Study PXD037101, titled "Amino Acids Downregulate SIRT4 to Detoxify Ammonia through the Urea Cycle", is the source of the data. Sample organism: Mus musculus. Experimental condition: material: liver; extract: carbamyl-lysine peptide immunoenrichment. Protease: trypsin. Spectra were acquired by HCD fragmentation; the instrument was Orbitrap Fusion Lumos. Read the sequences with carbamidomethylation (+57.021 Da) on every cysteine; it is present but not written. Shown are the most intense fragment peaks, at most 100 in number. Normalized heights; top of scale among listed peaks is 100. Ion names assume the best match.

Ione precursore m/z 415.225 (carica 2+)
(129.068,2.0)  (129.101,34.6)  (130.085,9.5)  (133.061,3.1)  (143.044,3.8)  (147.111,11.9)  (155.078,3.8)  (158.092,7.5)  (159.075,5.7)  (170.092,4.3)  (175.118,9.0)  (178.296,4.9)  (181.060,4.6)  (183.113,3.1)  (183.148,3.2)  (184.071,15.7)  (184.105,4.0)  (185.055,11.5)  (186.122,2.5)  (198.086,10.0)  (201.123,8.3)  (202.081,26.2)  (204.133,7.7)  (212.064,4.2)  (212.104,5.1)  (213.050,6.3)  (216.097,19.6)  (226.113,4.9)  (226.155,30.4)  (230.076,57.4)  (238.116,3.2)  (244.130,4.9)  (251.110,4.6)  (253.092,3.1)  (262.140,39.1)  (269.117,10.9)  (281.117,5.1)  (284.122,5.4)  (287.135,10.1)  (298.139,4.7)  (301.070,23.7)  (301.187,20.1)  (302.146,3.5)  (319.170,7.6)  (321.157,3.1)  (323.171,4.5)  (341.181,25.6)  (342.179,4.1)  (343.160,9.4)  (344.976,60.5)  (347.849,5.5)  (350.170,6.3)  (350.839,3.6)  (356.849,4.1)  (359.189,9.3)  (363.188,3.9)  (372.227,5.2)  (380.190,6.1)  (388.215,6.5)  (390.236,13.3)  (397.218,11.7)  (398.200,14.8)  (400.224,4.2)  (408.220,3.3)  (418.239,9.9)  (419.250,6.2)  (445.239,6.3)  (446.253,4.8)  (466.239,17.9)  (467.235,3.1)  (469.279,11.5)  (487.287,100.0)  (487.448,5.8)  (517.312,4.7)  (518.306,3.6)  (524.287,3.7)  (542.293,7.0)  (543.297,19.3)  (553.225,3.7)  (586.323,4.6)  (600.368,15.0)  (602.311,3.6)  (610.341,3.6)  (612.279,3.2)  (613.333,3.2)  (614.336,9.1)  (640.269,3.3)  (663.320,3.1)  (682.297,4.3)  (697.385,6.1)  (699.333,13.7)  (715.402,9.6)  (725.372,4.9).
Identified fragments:
- 147.11: y1 +K
- 262.14: y2 +D
- 390.24: y3 +K
- 487.29: y4 +P
- 600.37: y5 +I
- 715.40: y6 +D
- 230.08: b2 +ND
- 343.16: b3 +I
- 129.10: y1-H2O
- 130.09: y1-NH3
- 244.13: y2-H2O
- 372.23: y3-H2O
- 469.28: y4-H2O
- 697.39: y6-H2O
- 212.06: b2-H2O
- 213.05: b2-NH3
- 202.08: a2
- 341.18: int PKD
Proposed peptide: NDIPKDK, 0.99
Chemical formula: C35H60N10O13
Explained intensity: 40%
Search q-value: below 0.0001
Taxon: Mus musculus